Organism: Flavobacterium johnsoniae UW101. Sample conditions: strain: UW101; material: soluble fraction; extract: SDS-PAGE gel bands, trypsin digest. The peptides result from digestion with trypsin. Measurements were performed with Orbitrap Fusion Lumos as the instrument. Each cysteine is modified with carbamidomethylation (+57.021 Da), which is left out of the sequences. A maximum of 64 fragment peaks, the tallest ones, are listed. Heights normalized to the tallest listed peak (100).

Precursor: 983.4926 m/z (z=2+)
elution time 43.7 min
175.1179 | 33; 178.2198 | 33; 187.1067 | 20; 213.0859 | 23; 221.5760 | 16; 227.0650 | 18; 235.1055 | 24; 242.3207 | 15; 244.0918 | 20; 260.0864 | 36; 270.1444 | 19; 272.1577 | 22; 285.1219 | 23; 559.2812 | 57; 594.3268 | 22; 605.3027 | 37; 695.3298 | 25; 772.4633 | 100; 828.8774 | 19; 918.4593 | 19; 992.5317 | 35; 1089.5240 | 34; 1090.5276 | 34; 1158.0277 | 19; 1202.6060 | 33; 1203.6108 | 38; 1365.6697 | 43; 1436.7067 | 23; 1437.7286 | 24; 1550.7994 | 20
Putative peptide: ETVSIAYLGNVVDVW(+15.99)ER
Reliability: 0.40
Annotation: y11 = 1365.6697; y10 13C = 1203.6108; y4 = 605.3027; y9 = 1089.5240; y9 13C = 1090.5276; y10 = 1202.6060; y1 = 175.1179; y12 = 1436.7067; b2-H2O = 213.0859; internal SIA = 272.1577; y7 = 918.4593